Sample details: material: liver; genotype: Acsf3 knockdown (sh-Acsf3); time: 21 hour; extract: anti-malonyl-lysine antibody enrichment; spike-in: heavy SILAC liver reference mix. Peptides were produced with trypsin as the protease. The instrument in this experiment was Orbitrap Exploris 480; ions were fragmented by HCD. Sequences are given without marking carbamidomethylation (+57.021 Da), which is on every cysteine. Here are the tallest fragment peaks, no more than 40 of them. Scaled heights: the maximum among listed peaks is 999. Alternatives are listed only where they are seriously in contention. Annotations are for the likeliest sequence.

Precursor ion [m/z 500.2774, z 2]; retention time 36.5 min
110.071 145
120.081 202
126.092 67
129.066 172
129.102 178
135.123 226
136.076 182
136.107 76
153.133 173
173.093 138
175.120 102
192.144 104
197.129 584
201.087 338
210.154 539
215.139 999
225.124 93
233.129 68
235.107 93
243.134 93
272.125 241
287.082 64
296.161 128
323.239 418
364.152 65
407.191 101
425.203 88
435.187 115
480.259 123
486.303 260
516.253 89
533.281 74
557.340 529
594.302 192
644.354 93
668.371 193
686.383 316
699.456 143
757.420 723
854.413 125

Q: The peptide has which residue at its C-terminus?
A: The residue is lysine (K).

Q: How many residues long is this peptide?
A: The peptide is 9 residues long.

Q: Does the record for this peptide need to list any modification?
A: Yes. Modification(s): a heavy SILAC label on K9.

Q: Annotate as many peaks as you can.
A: 153.133 -> y1 +K(+6.02) | 210.154 -> y2 +G | 323.239 -> y3 +L | 486.303 -> y4 +Y | 557.340 -> y5 +A | 686.383 -> y6 +E | 757.420 -> y7 +A | 243.134 -> b2 +EI | 135.123 -> y1-H2O | 136.107 -> y1-NH3 | 192.144 -> y2-H2O | 668.371 -> y6-H2O | 225.124 -> b2-H2O | 296.161 -> b3-H2O | 425.203 -> b4-H2O | 215.139 -> a2 | 173.093 -> int. AE-CO | 201.087 -> int. AE | 235.107 -> int. AY | 272.125 -> int. AEA | 364.152 -> int. EAY | 435.187 -> int. AEAY | 136.076 -> immonium Y

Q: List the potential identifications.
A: EIAEAYLGK(+6.02) (0.99)

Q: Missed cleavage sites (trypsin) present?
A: The peptide contains none.

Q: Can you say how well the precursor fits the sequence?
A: Against the calculated m/z of 500.2763, the error is +2.3 ppm.

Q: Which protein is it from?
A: Heat shock cognate 71 kDa protein (Hspa8, P63017), residues 129 to 137.